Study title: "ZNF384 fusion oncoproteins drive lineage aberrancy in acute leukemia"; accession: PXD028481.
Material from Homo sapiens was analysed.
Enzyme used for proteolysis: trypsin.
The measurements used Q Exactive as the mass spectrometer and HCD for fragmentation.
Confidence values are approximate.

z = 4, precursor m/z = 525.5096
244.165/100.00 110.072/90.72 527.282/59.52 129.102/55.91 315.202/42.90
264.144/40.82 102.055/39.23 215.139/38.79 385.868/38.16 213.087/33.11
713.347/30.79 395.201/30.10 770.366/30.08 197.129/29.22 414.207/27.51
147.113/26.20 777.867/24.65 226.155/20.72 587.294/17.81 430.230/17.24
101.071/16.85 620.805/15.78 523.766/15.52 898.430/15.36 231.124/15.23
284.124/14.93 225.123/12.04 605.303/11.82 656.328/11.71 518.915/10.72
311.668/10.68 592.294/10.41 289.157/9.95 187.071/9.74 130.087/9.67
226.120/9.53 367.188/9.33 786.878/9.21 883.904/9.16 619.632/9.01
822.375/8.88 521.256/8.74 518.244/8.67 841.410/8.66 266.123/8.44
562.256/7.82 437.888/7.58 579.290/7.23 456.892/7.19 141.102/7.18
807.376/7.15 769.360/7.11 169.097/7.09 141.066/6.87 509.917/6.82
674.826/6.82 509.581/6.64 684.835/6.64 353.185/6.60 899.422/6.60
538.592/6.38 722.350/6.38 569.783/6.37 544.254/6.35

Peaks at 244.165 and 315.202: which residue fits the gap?
Observed 71.037, residue mass 71.037, matched to alanine (A).

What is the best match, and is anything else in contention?
ELDKHQLEAHGAGGEPDAPK
Match confidence: 99%

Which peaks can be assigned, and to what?
147.113 = y1 +K | 244.165 = y2 +P | 315.202 = y3 +A | 430.230 = y4 +D | 527.282 = y5 +P | 264.144 = y5(2+) | 656.328 = y6 +E | 713.347 = y7 +G | 770.366 = y8 +G | 841.410 = y9 +A | 898.430 = y10 +G | 518.244 = y11(2+) +H | 674.826 = y14(2+) +LEA | 538.592 = y16(3+) +HQ | 619.632 = y18(3+) +DK | 722.350 = b14(2+) | 786.878 = b15(2+) +E | 129.102 = y1-H2O | 130.087 = y1-NH3 | 226.155 = y2-H2O | 225.123 = b2-H2O | 605.303 = b5-H2O | 367.188 = b6-H2O(2+) | 523.766 = b9-H2O(2+) | 592.294 = b10-H2O(2+) | 620.805 = b11-H2O(2+) | 684.835 = b13-H2O(2+) | 777.867 = b15-H2O(2+) | 883.904 = b17-H2O(2+) | 102.055 = a1 | 215.139 = a2 | 521.256 = precursor-NH3(4+) | 141.102 = internal-AP-CO | 169.097 = internal-AP | 187.071 = internal-GE | 213.087 = internal-PD | 266.123 = internal-HQ | 284.124 = internal-GEP | 101.071 = imm(Q) | 110.072 = imm(H)